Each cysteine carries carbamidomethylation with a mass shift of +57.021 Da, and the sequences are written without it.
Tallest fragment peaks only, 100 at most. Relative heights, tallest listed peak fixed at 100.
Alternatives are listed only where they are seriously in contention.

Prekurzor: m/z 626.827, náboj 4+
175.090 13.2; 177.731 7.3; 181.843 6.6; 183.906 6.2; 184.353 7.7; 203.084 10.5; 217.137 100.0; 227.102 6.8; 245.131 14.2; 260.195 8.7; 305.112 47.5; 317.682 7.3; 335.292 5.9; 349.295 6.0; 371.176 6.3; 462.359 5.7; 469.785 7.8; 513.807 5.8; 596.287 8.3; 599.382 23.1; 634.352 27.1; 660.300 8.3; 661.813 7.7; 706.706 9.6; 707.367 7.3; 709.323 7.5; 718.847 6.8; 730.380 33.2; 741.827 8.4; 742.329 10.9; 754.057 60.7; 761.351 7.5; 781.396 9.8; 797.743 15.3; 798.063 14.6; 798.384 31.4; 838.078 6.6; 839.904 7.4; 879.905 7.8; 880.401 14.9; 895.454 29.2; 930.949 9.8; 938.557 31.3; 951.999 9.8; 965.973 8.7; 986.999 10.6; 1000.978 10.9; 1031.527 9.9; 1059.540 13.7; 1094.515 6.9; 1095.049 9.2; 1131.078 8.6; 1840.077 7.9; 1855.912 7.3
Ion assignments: a2 217.137; b2 245.131; y2 260.195; y8^2+ 469.785; y5 599.382; y15^2+ 895.454; y8 938.557; y16^2+ 951.999; y19^2+ 1059.540; b11 1094.515; y20^2+ 1095.049
Top candidate: IMAAGSAIIDLLPMMPEIPEIIK plus a calcium ion in place of two protons (+37.947 Da), site not determined
Estimated confidence: 40%
Other candidates: other, 60%

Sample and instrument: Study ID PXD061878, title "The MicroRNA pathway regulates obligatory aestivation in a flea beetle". The material is from Psylliodes chrysocephalus. The proteins were cleaved with trypsin. Fragmentation was carried out by HCD, with Q Exactive as the instrument.